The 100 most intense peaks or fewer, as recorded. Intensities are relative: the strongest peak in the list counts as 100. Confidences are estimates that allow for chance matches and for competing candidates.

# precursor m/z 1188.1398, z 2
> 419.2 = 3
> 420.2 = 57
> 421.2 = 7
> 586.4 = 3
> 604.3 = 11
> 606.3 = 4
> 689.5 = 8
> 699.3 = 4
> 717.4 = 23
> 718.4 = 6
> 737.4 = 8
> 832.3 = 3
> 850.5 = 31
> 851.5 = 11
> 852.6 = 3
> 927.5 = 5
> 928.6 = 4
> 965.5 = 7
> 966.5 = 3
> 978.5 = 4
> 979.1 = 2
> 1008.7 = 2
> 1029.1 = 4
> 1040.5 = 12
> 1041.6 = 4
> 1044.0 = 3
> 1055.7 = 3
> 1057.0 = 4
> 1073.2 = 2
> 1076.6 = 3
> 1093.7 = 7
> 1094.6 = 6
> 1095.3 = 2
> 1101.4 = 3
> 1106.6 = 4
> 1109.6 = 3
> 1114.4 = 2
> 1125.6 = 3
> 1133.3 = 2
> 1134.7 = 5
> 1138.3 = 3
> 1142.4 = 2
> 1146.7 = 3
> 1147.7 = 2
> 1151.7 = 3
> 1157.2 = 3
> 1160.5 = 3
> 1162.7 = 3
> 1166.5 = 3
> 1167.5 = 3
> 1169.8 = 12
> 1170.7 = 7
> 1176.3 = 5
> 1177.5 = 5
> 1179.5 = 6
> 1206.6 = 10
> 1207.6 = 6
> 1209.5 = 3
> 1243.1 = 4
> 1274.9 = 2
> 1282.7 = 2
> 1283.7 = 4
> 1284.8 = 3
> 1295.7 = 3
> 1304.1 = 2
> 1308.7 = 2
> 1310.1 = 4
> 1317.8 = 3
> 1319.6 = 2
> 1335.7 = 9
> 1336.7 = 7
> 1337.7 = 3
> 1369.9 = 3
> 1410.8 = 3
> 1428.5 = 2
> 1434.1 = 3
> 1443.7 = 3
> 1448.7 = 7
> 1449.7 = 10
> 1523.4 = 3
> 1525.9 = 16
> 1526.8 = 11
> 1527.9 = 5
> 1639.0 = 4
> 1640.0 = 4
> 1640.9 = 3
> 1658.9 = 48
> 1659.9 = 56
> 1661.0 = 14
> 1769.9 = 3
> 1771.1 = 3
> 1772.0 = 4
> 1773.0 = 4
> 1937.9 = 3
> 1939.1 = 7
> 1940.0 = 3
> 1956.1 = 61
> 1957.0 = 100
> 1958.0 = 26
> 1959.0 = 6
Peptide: (tmtpro)-DPSLPLLELQDIMTSVSGR - 0.99
Modified residues: a TMTpro tag on the N-terminus; Monoisotopic mass: 2374.2739 Da; Mass error: -3.7 ppm; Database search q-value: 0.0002; Protein: Acetyl-CoA carboxylase 1 (ACACA, Q13085); Precursor neutral mass: 2374.265 Da; Order not fixed by the main ion series: P2-S3, P5-L6, T14-R19
Labelled peaks: 420.2 = b1; 421.2 = b1 iso1; 586.4 = b3-H2O; 604.3 = b3; 606.3 = y6; 689.5 = a4; 699.3 = b4-H2O; 717.4 = b4; 718.4 = b4 iso1; 737.4 = y7; 850.5 = y8; 851.5 = y8 iso1; 927.5 = b6; 965.5 = y9; 966.5 = y9 iso1; 1040.5 = b7; 1041.6 = b7 iso1; 1076.6 = y10-NH3; 1151.7 = b8-H2O; 1169.8 = b8; 1170.7 = b8 iso1; 1206.6 = y11; 1207.6 = y11 iso1; 1282.7 = b9; 1335.7 = y12; 1336.7 = y12 iso1; 1410.8 = b10; 1448.7 = y13; 1525.9 = b11; 1526.8 = b11 iso1; 1639.0 = b12; 1640.0 = b12 iso1; 1658.9 = y15; 1659.9 = y15 iso1; 1769.9 = b13; 1771.1 = b13 iso1; 1939.1 = y18-NH3; 1956.1 = y18

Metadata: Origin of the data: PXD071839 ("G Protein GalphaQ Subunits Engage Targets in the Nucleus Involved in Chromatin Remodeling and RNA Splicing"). Species sampled: Homo sapiens. Experimental condition: strain: HEK293A; material: cells; extract: streptavidin pulldown of biotinylated proteins; multiplexed conditions: Galphaq(Q209L)-TurboID, Galphaq(wild type)-TurboID, TurboID-CaaX control. Enzyme used for proteolysis: trypsin. MS2 spectra: CID, acquired on Orbitrap Fusion. Low-resolution MS/MS; allow 0.5 m/z on fragment masses.